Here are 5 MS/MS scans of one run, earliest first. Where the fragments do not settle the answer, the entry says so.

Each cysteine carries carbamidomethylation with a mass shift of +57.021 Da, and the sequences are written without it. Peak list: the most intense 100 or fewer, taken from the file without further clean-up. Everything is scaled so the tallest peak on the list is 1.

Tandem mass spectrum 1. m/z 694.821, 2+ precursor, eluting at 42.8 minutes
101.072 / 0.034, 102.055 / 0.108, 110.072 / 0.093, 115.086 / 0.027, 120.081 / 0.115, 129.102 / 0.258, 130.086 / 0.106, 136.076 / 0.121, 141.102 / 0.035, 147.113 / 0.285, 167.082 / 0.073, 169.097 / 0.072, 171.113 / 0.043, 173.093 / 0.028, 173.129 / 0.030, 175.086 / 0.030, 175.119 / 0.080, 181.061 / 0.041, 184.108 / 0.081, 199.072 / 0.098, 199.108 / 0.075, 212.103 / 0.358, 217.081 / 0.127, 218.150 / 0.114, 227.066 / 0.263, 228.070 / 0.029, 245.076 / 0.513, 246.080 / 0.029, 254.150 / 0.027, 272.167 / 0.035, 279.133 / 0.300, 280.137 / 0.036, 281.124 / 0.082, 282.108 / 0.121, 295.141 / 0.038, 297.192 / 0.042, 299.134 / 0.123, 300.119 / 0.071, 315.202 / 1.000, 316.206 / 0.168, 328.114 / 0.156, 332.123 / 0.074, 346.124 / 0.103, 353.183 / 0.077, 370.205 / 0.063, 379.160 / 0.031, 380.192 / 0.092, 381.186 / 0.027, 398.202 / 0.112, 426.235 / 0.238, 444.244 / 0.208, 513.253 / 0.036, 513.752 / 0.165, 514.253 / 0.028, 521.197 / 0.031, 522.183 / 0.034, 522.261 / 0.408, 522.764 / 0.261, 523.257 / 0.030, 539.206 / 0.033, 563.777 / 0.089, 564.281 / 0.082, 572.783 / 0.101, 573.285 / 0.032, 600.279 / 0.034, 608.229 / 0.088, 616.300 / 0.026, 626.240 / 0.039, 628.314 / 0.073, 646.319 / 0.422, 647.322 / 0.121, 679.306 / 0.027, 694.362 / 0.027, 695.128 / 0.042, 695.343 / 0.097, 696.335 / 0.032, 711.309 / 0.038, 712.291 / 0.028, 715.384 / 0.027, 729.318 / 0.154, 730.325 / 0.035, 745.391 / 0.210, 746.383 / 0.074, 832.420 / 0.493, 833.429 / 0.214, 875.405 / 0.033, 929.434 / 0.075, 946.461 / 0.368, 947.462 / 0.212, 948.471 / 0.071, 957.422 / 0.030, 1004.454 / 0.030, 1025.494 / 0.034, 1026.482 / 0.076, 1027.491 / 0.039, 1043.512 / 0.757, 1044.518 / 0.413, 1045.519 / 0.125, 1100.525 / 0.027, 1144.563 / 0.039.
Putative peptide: EDTPNSVW[Oxidation]EPAK (90%)
Peak annotations: y(1) (147.11) | y(2) (218.15) | y(3) (315.20) | y(4) (444.24) | y(5) (646.32) | y(6) (745.39) | y(7) (832.42) | y(8) (946.46) | y(9) (1043.51) | y(9)++ (522.26) | y(10) (1144.56) | y(10)++ (572.78) | b(2) (245.08) | b(3) (346.12) | y(1)-H2O (129.10) | y(1)-NH3 (130.09) | y(3)-H2O (297.19) | y(4)-H2O (426.24) | y(5)-H2O (628.31) | y(8)-NH3 (929.43) | y(9)-NH3 (1026.48) | y(9)-H2O++ (513.25) | y(9)-NH3++ (513.75) | y(10)-H2O++ (563.78) | b(2)-H2O (227.07) | b(3)-H2O (328.11) | b(5)-H2O (539.21) | b(6)-H2O (626.24) | a(1) (102.06) | a(2) (217.08) | internal PA-CO (141.10) | internal PA (169.10) | internal TP-CO (171.11) | internal PN-CO (184.11) | internal TP (199.11) | internal PN (212.10) | internal PNS-H2O (281.12) | internal PNS (299.13) | internal W[Oxidation]E (332.12) | internal PNSV (398.20) | internal PNSVW[Oxidation] (600.28) | internal PNSVW[Oxidation]E (729.32) | b(2)-H2O M+1 (228.07) | b(2) M+1 (246.08) | y(3) M+1 (316.21) | y(9)-NH3++ M+1 (514.25) | y(9)++ M+1 (522.76) | y(10)-H2O++ M+1 (564.28) | y(10)++ M+1 (573.29) | y(5) M+1 (647.32) | internal PNSVW[Oxidation]E M+1 (730.33) | y(7) M+1 (833.43) | y(8) M+1 (947.46) | y(8) M+2 (948.47) | y(9)-NH3 M+1 (1027.49) | y(9) M+1 (1044.52) | y(9) M+2 (1045.52)

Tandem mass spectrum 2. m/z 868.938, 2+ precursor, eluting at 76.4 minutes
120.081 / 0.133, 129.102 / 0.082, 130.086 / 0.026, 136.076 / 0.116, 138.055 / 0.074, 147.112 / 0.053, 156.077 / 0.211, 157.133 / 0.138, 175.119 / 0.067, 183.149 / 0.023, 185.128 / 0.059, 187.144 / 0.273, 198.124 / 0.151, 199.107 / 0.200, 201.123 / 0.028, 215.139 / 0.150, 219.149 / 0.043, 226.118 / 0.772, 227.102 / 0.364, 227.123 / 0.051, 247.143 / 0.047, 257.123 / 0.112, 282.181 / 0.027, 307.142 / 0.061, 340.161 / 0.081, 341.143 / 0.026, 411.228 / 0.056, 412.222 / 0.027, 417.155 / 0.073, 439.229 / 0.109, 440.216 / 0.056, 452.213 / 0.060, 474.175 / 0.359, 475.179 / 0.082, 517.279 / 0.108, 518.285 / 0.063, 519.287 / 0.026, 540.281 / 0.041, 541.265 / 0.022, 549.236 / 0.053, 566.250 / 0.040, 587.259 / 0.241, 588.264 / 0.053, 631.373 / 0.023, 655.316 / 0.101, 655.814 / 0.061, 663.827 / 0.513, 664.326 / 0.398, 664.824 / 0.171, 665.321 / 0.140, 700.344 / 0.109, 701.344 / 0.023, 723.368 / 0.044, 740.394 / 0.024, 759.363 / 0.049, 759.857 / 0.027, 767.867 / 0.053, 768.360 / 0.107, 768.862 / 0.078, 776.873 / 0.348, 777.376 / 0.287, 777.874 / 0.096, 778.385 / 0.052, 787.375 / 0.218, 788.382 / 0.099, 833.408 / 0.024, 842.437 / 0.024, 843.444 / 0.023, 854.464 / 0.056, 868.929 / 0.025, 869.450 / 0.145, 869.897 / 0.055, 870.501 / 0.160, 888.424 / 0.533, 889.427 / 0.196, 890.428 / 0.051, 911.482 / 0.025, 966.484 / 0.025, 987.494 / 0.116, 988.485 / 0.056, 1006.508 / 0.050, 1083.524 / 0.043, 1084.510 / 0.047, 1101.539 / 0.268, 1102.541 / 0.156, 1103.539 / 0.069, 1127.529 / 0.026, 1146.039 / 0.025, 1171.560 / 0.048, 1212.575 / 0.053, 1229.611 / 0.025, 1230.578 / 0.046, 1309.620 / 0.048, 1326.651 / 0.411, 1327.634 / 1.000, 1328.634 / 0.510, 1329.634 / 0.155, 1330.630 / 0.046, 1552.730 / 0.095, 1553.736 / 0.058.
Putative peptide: ALPQ[Deamidated]PQNVTSLLGCTH (98%)
Peak annotations: y(1) (156.08) | y(2) (257.12) | y(3) (417.16) | y(4) (474.18) | y(5) (587.26) | y(6) (700.34) | y(7) (787.38) | y(8) (888.42) | y(9) (987.49) | y(10) (1101.54) | y(12) (1326.65) | y(12)++ (663.83) | y(14) (1552.73) | y(14)++ (776.87) | y(15)++ (833.41) | b(2) (185.13) | b(3) (282.18) | b(4) (411.23) | y(10)-H2O (1083.52) | y(10)-NH3 (1084.51) | y(11)-NH3 (1212.58) | y(12)-NH3 (1309.62) | y(12)-NH3++ (655.32) | y(14)-H2O++ (767.87) | y(14)-NH3++ (768.36) | a(2) (157.13) | internal PQ-CO (198.12) | internal PQ[Deamidated]-CO (199.11) | internal VT (201.12) | internal PQ (226.12) | internal PQ[Deamidated] (227.10) | internal PQN (340.16) | internal PQNV (439.23) | internal PQ[Deamidated]PQ (452.21) | internal PQNVT (540.28) | internal PQ[Deamidated]PQNV (665.32) | internal PQ M+1 (227.12) | y(4) M+1 (475.18) | y(5) M+1 (588.26) | y(12)-NH3++ M+1 (655.81) | y(12)++ M+1 (664.33) | y(12)++ M+2 (664.82) | y(6) M+1 (701.34) | y(14)-NH3++ M+1 (768.86) | y(14)++ M+1 (777.38) | y(14)++ M+2 (777.87) | y(7) M+1 (788.38) | y(8) M+1 (889.43) | y(8) M+2 (890.43) | y(10) M+1 (1102.54) | y(10) M+2 (1103.54) | y(14) M+1 (1553.74)

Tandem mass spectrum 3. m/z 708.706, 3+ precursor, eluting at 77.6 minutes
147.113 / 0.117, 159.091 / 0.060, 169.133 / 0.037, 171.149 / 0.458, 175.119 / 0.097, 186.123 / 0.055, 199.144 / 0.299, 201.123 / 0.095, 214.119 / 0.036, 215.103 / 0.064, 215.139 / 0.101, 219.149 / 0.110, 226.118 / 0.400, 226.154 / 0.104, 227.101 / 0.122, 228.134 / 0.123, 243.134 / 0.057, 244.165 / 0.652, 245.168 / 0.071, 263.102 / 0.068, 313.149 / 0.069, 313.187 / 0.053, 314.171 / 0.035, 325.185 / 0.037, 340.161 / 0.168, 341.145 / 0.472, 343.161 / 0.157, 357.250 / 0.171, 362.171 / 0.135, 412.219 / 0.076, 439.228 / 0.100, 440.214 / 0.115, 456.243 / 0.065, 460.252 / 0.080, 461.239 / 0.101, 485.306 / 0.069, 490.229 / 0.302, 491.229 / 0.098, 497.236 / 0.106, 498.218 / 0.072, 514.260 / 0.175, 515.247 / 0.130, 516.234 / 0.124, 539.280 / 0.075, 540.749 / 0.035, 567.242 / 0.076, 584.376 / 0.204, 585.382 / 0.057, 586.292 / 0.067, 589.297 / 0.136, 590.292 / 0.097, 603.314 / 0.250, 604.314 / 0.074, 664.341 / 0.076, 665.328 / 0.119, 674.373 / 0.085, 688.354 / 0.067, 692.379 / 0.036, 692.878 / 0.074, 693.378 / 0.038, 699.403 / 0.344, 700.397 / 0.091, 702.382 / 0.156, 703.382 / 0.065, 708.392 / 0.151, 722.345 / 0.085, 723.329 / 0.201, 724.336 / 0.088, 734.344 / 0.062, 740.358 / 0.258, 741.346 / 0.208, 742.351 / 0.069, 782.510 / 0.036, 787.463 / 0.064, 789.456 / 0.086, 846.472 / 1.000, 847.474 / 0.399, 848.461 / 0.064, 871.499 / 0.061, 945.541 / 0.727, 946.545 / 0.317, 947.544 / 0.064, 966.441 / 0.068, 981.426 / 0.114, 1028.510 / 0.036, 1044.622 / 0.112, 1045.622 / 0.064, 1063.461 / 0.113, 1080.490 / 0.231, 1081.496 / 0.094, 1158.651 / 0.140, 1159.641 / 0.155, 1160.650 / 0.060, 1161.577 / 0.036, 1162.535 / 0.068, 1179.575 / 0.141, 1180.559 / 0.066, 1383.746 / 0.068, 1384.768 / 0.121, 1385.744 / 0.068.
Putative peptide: VVN[Deamidated]NSPQPQ[Deamidated]NVVFDVQIPK (50%); else VVNN[Deamidated]SPQPQ[Deamidated]NVVFDVQIPK (30%); else VVN[Deamidated]NSPQPQN[Deamidated]VVFDVQIPK (5%); else another sequence or form (15%)
The peaks do not settle the modification site.
Peak annotations under the best match: y(1) (147.11) | y(2) (244.17) | y(3) (357.25) | y(4) (485.31) | y(5) (584.38) | y(6) (699.40) | y(7) (846.47) | y(8) (945.54) | y(10) (1158.65) | y(12)++ (692.88) | y(16)+++ (604.31) | b(2) (199.14) | b(3) (314.17) | b(5) (515.25) | b(7) (740.36) | b(10) (1080.49) | b(11) (1179.58) | y(2)-H2O (226.15) | b(5)-H2O (497.24) | b(5)-NH3 (498.22) | b(7)-H2O (722.35) | b(7)-NH3 (723.33) | b(10)-NH3 (1063.46) | b(11)-NH3 (1162.54) | a(2) (171.15) | internal NV-CO (186.12) | internal NV (214.12) | internal VN[Deamidated] (215.10) | internal PQ (226.12) | internal PQ[Deamidated] (227.10) | internal VQ (228.13) | internal FD (263.10) | internal SPQ (313.15) | internal NVV (313.19) | internal PQ[Deamidated]N (341.15) | internal Q[Deamidated]NV (343.16) | internal VFD (362.17) | internal PQ[Deamidated]NV (440.21) | internal DVQI (456.24) | internal NVVF (460.25) | internal VVFD (461.24) | internal FDVQ (490.23) | internal PQ[Deamidated]NVV (539.28) | internal PQPQ[Deamidated]NV (665.33) | y(2) M+1 (245.17) | internal FDVQ M+1 (491.23) | y(5) M+1 (585.38) | y(12)++ M+1 (693.38) | b(7)-NH3 M+1 (724.34) | y(7) M+1 (847.47) | y(8) M+1 (946.55) | y(8) M+2 (947.54) | b(10) M+1 (1081.50)

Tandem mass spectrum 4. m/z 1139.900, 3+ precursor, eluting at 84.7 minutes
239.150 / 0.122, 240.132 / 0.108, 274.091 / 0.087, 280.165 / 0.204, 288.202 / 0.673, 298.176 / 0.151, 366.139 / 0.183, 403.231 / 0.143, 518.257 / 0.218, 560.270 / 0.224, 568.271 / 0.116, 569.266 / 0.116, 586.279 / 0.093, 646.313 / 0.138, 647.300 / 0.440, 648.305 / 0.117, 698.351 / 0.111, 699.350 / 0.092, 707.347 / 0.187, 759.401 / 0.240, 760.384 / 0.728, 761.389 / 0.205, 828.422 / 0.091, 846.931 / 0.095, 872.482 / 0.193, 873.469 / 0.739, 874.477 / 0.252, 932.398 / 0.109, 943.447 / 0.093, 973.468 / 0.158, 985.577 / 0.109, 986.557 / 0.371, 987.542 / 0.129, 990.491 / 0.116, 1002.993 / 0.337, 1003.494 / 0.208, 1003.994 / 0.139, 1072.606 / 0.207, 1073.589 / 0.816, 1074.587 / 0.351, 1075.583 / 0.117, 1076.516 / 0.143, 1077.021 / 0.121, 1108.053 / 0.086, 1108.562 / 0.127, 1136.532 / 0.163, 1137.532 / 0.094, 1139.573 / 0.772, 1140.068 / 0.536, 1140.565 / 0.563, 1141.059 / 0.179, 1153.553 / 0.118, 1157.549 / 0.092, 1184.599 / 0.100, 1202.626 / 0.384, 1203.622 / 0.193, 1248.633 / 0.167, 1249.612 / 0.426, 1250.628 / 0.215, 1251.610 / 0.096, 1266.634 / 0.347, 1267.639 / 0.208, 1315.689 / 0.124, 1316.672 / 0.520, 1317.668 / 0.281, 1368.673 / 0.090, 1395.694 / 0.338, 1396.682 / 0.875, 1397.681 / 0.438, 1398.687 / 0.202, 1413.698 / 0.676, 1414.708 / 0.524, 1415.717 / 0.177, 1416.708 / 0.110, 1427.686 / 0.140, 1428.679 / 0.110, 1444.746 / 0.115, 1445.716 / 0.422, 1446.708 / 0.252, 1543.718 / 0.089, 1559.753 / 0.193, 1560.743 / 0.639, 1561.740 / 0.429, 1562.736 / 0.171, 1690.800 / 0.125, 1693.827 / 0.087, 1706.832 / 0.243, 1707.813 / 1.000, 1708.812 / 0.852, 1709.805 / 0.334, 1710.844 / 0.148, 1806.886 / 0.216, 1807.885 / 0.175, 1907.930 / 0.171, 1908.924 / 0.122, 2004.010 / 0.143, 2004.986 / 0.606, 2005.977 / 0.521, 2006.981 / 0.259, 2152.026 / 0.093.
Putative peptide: QKDVDKEFYLFPTVFDENESLLLEDN[Deamidated]IR (99%)
Peak annotations: y(2) (288.20) | y(3) (403.23) | y(4) (518.26) | y(5) (647.30) | y(6) (760.38) | y(7) (873.47) | y(8) (986.56) | y(9) (1073.59) | y(10) (1202.63) | y(11) (1316.67) | y(12) (1445.72) | y(13) (1560.74) | y(14) (1707.81) | y(15) (1806.89) | y(16) (1907.93) | y(17) (2004.99) | y(17)++ (1002.99) | y(18) (2152.03) | y(18)++ (1076.52) | b(5) (586.28) | b(8) (990.49) | b(9) (1153.55) | b(10) (1266.63) | b(11) (1413.70) | b(11)++ (707.35) | y(12)-H2O (1427.69) | y(13)-NH3 (1543.72) | y(14)-NH3 (1690.80) | b(2)-H2O (239.15) | b(2)-NH3 (240.13) | b(5)-H2O (568.27) | b(5)-NH3 (569.27) | b(8)-NH3 (973.47) | b(9)-NH3 (1136.53) | b(10)-H2O (1248.63) | b(10)-NH3 (1249.61) | b(11)-H2O (1395.69) | b(11)-NH3 (1396.68) | b(11)-H2O++ (698.35) | b(14)-NH3 (1693.83) | b(14)-H2O++ (846.93) | internal PTV-H2O (280.17) | internal PTV (298.18) | internal PTVFD (560.27) | y(5) M+1 (648.31) | y(6) M+1 (761.39) | y(7) M+1 (874.48) | y(17)++ M+1 (1003.49) | y(17)++ M+2 (1003.99) | y(9) M+1 (1074.59) | y(9) M+2 (1075.58) | y(18)++ M+1 (1077.02) | b(9)-NH3 M+1 (1137.53) | y(10) M+1 (1203.62) | b(10) M+1 (1267.64) | y(11) M+1 (1317.67) | b(11)-NH3 M+1 (1397.68) | b(11)-NH3 M+2 (1398.69) | b(11) M+1 (1414.71) | b(11) M+2 (1415.72) | y(12)-H2O M+1 (1428.68) | y(12) M+1 (1446.71) | y(13) M+1 (1561.74) | y(13) M+2 (1562.74) | y(14) M+1 (1708.81) | y(14) M+2 (1709.81) | y(15) M+1 (1807.89) | y(16) M+1 (1908.92) | y(17) M+1 (2005.98) | y(17) M+2 (2006.98)

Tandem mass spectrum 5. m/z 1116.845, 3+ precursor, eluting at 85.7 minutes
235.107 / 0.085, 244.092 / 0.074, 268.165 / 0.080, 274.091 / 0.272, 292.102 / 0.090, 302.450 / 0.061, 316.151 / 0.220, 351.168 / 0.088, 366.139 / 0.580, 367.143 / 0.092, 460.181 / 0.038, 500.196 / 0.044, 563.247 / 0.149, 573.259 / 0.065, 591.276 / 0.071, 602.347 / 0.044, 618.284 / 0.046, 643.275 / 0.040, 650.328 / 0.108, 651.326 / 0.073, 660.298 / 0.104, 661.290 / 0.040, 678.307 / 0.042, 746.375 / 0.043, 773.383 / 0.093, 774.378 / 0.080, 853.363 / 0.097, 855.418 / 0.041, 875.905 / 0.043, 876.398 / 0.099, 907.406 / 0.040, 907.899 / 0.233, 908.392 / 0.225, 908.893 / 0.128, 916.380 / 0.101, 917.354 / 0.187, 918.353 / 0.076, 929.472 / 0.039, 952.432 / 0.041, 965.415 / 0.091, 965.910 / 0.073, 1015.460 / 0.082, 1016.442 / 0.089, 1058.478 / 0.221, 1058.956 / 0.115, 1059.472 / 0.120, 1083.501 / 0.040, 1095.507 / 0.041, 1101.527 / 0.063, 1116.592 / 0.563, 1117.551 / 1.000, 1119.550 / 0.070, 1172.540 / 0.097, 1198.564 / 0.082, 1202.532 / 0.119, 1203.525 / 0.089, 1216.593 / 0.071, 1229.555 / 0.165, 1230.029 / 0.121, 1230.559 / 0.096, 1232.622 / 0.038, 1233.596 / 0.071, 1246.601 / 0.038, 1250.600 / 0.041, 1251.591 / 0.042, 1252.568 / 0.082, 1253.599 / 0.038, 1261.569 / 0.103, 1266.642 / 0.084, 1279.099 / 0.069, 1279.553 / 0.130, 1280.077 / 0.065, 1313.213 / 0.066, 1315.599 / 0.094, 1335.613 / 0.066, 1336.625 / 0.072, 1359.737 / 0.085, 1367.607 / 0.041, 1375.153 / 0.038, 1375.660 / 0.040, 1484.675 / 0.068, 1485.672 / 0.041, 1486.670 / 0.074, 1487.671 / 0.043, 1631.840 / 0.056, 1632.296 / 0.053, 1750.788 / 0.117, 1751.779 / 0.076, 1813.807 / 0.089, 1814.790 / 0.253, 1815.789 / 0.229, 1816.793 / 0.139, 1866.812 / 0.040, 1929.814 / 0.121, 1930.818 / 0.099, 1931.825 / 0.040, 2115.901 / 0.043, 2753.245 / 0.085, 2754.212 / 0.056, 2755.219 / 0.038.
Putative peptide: SLDFNTLVDNISVDPETGDLWVGCHPN[Deamidated]GM[Oxidation]K with an M+1 precursor (90%)
Peak annotations: y(3) (351.17) | y(5) (563.25) | y(8) (917.35) | y(9) (1016.44) | y(10) (1202.53) | y(11) (1315.60) | y(16) (1814.79) | y(16)++ (907.90) | y(17) (1929.81) | y(17)++ (965.42) | y(19) (2115.90) | y(19)++ (1058.48) | y(22)++ (1229.56) | y(23)++ (1279.10) | y(24)++ (1335.61) | b(3) (316.15) | b(6) (678.31) | b(10) (1119.55) | b(11) (1232.62) | y(8)-CH4SO (853.36) | y(9)-CH4SO (952.43) | y(9)-NH3++ (500.20) | y(11)-CH4SO (1251.59) | y(16)-CH4SO (1750.79) | y(16)-CH4SO++ (875.91) | y(25)-H2O (2753.25) | y(25)-NH3 (2754.21) | b(6)-H2O (660.30) | b(6)-NH3 (661.29) | b(7)-H2O (773.38) | b(10)-H2O (1101.53) | y(16)++ M+1 (908.39) | y(16)++ M+2 (908.89) | y(8) M+1 (918.35) | y(17)++ M+1 (965.91) | y(10) M+1 (1203.53) | y(16)-CH4SO M+1 (1751.78) | y(16) M+1 (1815.79) | y(16) M+2 (1816.79) | y(17) M+1 (1930.82) | y(17) M+2 (1931.83) | y(25)-NH3 M+1 (2755.22)

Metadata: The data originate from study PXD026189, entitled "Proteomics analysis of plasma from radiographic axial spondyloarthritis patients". Material from Homo sapiens was analysed. Plasma depleted of six abundant proteins (Hu6 affinity cartridge), short SDS-PAGE migration, single band excised, trypsin digestion, label-free LC-MS/MS on Q Exactive HF. Conditions of this sample: material: depleted plasma; treatment: adalimumab; clinical group: axial spondyloarthritis, non-responder. The peptides result from digestion with trypsin. The instrument was Q Exactive HF.